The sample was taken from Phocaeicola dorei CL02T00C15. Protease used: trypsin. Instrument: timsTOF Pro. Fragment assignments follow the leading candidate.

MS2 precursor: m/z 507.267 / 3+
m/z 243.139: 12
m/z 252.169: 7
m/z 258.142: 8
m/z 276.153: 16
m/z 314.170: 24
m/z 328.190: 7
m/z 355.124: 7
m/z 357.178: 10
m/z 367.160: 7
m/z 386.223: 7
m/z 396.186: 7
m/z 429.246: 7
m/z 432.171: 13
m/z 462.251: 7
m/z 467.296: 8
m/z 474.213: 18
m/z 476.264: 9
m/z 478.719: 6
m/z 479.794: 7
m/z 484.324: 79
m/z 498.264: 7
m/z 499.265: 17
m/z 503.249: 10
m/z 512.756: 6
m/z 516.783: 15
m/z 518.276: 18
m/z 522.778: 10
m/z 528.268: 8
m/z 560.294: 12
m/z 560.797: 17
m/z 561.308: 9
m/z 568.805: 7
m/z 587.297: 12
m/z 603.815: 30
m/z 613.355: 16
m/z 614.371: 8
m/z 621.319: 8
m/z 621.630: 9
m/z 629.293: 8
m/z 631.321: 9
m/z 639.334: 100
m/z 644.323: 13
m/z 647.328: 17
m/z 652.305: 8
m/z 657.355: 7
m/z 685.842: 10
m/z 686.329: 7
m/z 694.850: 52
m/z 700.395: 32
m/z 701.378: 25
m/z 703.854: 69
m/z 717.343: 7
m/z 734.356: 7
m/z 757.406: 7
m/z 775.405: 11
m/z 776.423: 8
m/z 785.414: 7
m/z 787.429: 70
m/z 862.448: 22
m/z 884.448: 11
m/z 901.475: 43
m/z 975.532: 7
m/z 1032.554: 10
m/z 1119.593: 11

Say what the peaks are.
276.15 [y2 +EK], 518.28 [y4 +EI], 647.33 [y5 +E], 775.41 [y6 +K], 862.45 [y7 +S], 975.53 [y8 +L], 1032.55 [y9 +G], 516.78 [y9(2+)], 1119.59 [y10 +S], 560.29 [y10(2+)], 603.82 [y11(2+) +S], 639.33 [y12(2+) +A], 703.85 [y13(2+) +E], 314.17 [b3 +IEA], 258.14 [y2-18], 757.41 [y6-18], 694.85 [y13-18(2+)]

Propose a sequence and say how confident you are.
IEASSGLSKEEIEK (99%)

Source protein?
Chaperone protein DnaK (dnaK, A0A076IPJ1), residues 495 to 508.

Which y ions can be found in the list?
y2, y4, y5, y6, y7, y8, y9, y10, y11, y12 and y13.